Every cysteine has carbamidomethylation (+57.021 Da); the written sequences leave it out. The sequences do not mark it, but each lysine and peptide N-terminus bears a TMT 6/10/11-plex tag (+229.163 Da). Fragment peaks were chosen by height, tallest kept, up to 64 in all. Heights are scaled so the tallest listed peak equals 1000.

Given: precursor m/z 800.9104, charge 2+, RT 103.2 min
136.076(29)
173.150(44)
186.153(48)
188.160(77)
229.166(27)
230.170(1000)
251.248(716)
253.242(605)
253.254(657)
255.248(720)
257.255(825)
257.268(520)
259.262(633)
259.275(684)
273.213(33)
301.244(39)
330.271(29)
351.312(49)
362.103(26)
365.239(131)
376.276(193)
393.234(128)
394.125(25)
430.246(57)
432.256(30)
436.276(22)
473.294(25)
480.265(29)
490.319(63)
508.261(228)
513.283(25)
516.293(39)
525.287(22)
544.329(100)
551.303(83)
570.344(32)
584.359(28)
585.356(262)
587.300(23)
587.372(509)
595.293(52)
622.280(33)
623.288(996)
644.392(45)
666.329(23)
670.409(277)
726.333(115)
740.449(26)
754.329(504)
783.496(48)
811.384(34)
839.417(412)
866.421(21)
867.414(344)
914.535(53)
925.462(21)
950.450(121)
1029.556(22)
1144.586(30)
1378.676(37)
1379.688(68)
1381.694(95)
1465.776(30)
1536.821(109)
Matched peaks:
imm(Y) 136.076
cleaved tag 230.170
int(DDM) 362.103
a1+ 365.239
y1+ 376.276
b1+ 393.234
y2-NH3+ 473.294
a2+ 480.265
y2+ 490.319
b2+ 508.261
y3-NH3+ 570.344
y3+ 587.372
a3+ 595.293
b3+ 623.288
y4-CH4SO+ 670.409
a4+ 726.333
b4+ 754.329
y5-CH4SO+ 783.496
a5+ 839.417
b5+ 867.414
y6-CH4SO+ 914.535
b6-CH4SO+ 950.450
y7-CH4SO+ 1029.556
y8-CH4SO+ 1144.586
Rank 1: YDDMIM[Oxidation]PNK
P(correct): 99%
Molecular formula: C64[13C]8H115N13[15N]2O21S2; Theoretical neutral mass: 1599.8042 Da; Precursor mass error: +1.2 ppm; Share of listed intensity explained: 44%; Bonds covered: 8 of 8; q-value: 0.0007; Observed mass: 1599.806 Da; Order taken from the database: none

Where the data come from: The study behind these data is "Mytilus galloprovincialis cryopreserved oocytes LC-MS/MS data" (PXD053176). Source species: Mytilus galloprovincialis. Experimental condition: material: oocytes; multiplexed conditions: seawater control, DMSO 1.5 M, ethylene glycol 1.5 M, each cryoprotectant with flash freezing or monitored slow freezing; fraction: 4. Protein cleavage by trypsin. These spectra were measured on LTQ Orbitrap Elite.